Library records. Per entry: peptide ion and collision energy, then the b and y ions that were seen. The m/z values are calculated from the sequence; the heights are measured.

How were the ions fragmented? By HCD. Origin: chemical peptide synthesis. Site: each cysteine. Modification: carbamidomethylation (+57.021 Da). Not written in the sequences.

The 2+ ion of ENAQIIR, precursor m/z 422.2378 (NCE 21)
[
1) [175.119, 60] y1
2) [244.093, 15] b2
3) [265.176, 6] y4++
4) [288.203, 89] y2
5) [300.695, 14] y5++
6) [315.130, 5] b3
7) [357.716, 5] y6++
8) [401.287, 100] y3
9) [443.188, 2] b4
10) [529.346, 46] y4
11) [556.273, 2] b5
12) [600.383, 53] y5
13) [669.357, 1] b6
14) [714.426, 6] y6
]

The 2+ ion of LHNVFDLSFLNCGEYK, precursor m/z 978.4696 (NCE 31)
[
1) [147.113, 10] y1
2) [251.150, 100] b2
3) [310.176, 15] y2
4) [365.193, 48] b3
5) [464.262, 20] b4
6) [496.240, 7] y4
7) [611.330, 8] b5
8) [656.271, 19] y5
9) [726.357, 14] b6
10) [770.314, 31] y6
11) [883.398, 19] y7
12) [921.928, 16] y15++
13) [1030.466, 15] y8
14) [1117.498, 34] y9
15) [1230.582, 18] y10
16) [1345.609, 23] y11
17) [1492.678, 36] y12
18) [1591.746, 13] y13
]

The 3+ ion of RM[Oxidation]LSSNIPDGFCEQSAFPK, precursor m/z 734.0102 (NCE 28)
[
1) [147.113, 5] y1
2) [244.166, 40] y2
3) [252.634, 2] b4++
4) [353.171, 4] b6++
5) [391.234, 13] y3
6) [409.713, 5] b7++
7) [417.228, 2] b3
8) [462.271, 2] y4
9) [483.721, 5] y8++
10) [504.260, 6] b4
11) [544.264, 2] b10++
12) [549.303, 7] y5
13) [557.255, 2] y9++
14) [591.292, 2] b5
15) [617.798, 2] b11++
16) [677.362, 10] y6
17) [691.806, 100] y12++
18) [705.335, 90] b6
19) [748.348, 2] y13++
20) [806.404, 13] y7
21) [818.419, 86] b7
22) [966.435, 24] y8
23) [978.933, 2] b17++
24) [1030.499, 4] b9
25) [1087.520, 4] b10
26) [1113.503, 6] y9
27) [1170.525, 12] y10
28) [1234.589, 5] b11
29) [1285.552, 10] y11
30) [1382.604, 42] y12
]

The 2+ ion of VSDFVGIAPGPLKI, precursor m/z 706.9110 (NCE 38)
[
1) [132.102, 1] y1
2) [187.108, 13] b2
3) [260.197, 20] y2
4) [302.135, 53] b3
5) [373.281, 2] y3
6) [449.203, 15] b4
7) [470.334, 18] y4
8) [527.355, 12] y5
9) [548.271, 1] b5
10) [605.293, 2] b6
11) [624.408, 100] y6
12) [695.445, 30] y7
13) [718.377, 1] b7
14) [789.414, 1] b8
15) [808.529, 3] y8
16) [865.551, 29] y9
17) [964.619, 10] y10
18) [1111.687, 3] y11
19) [1226.714, 2] y12
20) [1313.746, 2] y13
]

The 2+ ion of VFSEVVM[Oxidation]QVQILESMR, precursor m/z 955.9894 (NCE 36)
[
1) [175.119, 100] y1
2) [247.144, 73] b2
3) [306.159, 13] y2
4) [334.176, 31] b3
5) [393.191, 97] y3
6) [463.219, 77] b4
7) [522.234, 51] y4
8) [562.287, 14] b5
9) [635.318, 81] y5
10) [748.402, 52] y6
11) [876.461, 99] y7
12) [975.529, 73] y8
13) [1103.588, 89] y9
14) [1250.623, 30] y10
15) [1349.692, 12] y11
]

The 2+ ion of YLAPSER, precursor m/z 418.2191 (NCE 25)
[
1) [175.119, 3] y1
2) [244.627, 13] y4++
3) [277.155, 50] b2
4) [280.145, 9] y5++
5) [304.162, 1] y2
6) [336.687, 1] y6++
7) [348.192, 8] b3
8) [391.194, 3] y3
9) [488.246, 57] y4
10) [559.283, 100] y5
11) [672.367, 12] y6
]